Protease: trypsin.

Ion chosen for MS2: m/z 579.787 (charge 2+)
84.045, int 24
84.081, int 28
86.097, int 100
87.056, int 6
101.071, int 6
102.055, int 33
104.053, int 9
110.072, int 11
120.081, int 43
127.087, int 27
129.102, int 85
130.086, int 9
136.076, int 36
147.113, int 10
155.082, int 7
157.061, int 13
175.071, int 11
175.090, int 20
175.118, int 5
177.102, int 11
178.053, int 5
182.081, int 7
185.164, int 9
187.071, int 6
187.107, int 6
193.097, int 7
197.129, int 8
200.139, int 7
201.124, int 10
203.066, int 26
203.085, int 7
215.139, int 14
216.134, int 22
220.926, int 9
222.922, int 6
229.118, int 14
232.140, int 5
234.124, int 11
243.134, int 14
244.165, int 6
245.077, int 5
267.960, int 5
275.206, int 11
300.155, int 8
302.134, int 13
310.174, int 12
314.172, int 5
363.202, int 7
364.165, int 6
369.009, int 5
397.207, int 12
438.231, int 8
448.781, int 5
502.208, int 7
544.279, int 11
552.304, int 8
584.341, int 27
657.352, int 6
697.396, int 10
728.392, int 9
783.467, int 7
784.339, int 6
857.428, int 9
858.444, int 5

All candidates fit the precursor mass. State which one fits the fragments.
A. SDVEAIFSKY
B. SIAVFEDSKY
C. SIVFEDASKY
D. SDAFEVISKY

The answer is A.

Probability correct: 99%
Marked peaks: 182.081 -> y(1), 310.174 -> y(2), 397.207 -> y(3), 544.279 -> y(4), 657.352 -> y(5), 728.392 -> y(6), 857.428 -> y(7), 203.066 -> b(2), 302.134 -> b(3), 502.208 -> b(5), 175.071 -> a(2), 300.155 -> VEA internal, 314.172 -> EAI internal, 363.202 -> FSK internal, 84.045 -> Imm-E-H2O, 84.081 -> Imm-K-NH3, 86.097 -> Imm-L/I, 102.055 -> Imm-E, 120.081 -> Imm-F, 136.076 -> Imm-Y